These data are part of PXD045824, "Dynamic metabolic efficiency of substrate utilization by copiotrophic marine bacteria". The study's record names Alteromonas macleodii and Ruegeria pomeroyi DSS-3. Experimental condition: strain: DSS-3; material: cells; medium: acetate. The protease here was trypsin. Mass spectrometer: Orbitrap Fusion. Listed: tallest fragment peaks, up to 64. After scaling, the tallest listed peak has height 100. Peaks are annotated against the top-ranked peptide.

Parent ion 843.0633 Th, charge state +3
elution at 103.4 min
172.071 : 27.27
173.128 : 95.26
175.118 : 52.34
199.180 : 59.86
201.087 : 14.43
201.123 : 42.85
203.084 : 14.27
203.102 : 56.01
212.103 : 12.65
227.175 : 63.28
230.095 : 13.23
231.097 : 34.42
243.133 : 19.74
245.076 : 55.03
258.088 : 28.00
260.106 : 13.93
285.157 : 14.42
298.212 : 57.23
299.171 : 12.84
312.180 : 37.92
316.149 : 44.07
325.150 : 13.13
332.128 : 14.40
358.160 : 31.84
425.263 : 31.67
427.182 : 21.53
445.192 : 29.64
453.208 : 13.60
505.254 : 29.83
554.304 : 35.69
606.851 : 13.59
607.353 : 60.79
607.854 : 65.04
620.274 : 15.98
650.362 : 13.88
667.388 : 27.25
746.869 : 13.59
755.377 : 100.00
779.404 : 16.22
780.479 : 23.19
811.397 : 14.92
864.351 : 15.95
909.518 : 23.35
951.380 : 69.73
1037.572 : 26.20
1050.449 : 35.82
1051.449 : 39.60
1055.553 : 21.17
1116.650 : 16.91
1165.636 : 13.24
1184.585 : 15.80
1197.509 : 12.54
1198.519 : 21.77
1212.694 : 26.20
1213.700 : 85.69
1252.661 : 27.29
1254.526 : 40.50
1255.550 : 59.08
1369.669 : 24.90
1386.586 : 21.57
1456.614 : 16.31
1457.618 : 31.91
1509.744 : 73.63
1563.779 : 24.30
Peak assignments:
a2+	173.128
y1+	175.118
b2+	201.123
y2+	312.180
b3+	316.149
internal EMA	332.128
internal LDE	358.160
y3+	425.263
b4-H2O+	427.182
b4+	445.192
y4+	554.304
y5-NH3+	650.362
y5+	667.388
y12-NH3++	746.869
y12++	755.377
y6+	780.479
y7+	909.518
y8+	1037.572
y9+	1165.636
y10+	1252.661
y12+	1509.744
Candidate: SLDELEMAEPC[Carbamidomethyl]SQQELLEIHR, probability 99%
Modified residues: carbamidomethylation on C11
Chemical formula: C105H171N29O39S2
Precursor mass error: -2.0 ppm
Explained intensity: 37%
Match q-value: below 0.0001
Further peaks fit a co-eluting peptide: LIAMGFVSEDDAMGAR, 2+, precursor 841.90. Ions: b2+ 227.175, b3+ 298.212, y5+ 505.254, y8+ 864.351, y9+ 951.380, y10+ 1050.449, y14+ 1456.614